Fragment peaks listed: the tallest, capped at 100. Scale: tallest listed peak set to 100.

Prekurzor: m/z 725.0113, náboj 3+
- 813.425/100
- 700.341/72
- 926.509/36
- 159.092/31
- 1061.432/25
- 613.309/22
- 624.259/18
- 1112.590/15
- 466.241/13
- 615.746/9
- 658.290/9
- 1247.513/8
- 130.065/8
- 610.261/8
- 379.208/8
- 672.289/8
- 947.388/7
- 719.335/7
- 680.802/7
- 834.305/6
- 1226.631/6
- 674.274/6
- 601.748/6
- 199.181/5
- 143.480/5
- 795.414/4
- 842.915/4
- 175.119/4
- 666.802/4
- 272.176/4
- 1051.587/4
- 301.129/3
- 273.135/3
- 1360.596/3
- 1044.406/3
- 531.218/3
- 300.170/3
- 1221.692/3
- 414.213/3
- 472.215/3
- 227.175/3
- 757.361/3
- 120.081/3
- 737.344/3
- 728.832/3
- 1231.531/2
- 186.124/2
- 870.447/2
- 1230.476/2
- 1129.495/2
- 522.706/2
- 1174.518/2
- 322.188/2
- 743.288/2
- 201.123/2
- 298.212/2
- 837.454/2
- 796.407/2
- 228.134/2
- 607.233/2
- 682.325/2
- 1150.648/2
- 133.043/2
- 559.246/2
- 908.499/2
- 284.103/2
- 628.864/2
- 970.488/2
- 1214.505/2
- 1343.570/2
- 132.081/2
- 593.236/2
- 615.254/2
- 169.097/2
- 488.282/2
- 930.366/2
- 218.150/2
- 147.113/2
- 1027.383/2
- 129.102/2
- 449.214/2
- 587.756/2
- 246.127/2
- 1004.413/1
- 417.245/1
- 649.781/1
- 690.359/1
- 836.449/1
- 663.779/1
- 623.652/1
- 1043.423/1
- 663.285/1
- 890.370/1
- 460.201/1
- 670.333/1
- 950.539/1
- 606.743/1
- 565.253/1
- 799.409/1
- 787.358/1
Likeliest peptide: GNKD(+57.02)SDC(+57.02)LNWLLSFSGFR (40%); else GNK(+57.02)DSDC(+57.02)LNWLLSFSGFR (30%); else anything else (30%)
Measured neutral mass: 2172.012 Da
Fragment ions under the best match: 175.12 is y1, 322.19 is y2, 379.21 is y3, 466.24 is y4, 613.31 is y5, 700.34 is y6, 813.43 is y7, 926.51 is y8, 1112.59 is y9, 1226.63 is y10, 300.17 is b3, 472.22 is b4, 559.25 is b5, 674.27 is b6, 834.31 is b7, 947.39 is b8, 1061.43 is b9, 531.22 is b9^2+, 1247.51 is b10, 624.26 is b10^2+, 1360.60 is b11, 680.80 is b11^2+, 737.34 is b12^2+, 449.21 is y4-17, 682.33 is y6-18, 795.41 is y7-18, 908.50 is y8-18, 930.37 is b8-17, 1043.42 is b9-18, 1044.41 is b9-17, 522.71 is b9-17^2+, 1230.48 is b10-17, 615.25 is b10-18^2+, 615.75 is b10-17^2+, 1343.57 is b11-17, 672.29 is b11-17^2+, 728.83 is b12-17^2+, 719.34 is prec-17^3+, 199.18 is int LL-28, 201.12 is int LS, 227.18 is int LL, 228.13 is int LN, 273.14 is int NW-28, 301.13 is int NW, 414.21 is int LNW, 120.08 is imm F, 133.04 is imm C(cam), 159.09 is imm W

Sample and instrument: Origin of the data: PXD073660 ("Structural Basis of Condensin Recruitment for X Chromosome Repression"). Organism(s): Caenorhabditis elegans. Conditions of this sample: treatment: BS3 cross-linking; dose: 0.5 mM BS3; extract: in-gel trypsin digest of cross-linked bands. Enzymatic digestion was performed using trypsin. What were the spectra measured on? Orbitrap Ascend.